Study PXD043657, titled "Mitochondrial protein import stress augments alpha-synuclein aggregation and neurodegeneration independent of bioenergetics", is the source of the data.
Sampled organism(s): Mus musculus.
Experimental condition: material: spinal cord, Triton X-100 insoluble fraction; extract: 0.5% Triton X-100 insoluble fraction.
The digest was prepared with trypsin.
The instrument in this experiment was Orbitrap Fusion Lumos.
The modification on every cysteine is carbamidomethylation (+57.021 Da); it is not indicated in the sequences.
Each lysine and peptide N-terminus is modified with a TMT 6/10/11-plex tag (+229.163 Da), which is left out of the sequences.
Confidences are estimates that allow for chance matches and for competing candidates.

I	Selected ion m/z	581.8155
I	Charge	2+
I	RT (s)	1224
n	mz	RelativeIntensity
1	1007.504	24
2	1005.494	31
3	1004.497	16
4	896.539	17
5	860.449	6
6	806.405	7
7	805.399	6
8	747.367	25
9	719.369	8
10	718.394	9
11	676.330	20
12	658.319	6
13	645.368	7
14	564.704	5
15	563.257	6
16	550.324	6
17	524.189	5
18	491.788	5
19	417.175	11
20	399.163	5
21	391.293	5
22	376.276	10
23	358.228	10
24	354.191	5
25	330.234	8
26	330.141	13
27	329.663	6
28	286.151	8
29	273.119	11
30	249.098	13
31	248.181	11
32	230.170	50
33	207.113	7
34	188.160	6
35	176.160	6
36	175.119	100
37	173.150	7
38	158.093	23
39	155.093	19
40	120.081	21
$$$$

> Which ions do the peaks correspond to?
175.119 [y1], 645.368 [y6], 805.399 [y7], 358.228 [b1], 676.330 [b4], 747.367 [b5], 860.449 [b6], 158.093 [y1-NH3], 286.151 [y2-NH3], 658.319 [b4-H2O], 330.234 [a1], 719.369 [a5], 230.170 [cleaved tag]

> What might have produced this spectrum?
* QCASAIQR (secure, 99%)

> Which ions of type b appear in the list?
b1, b4, b5 and b6.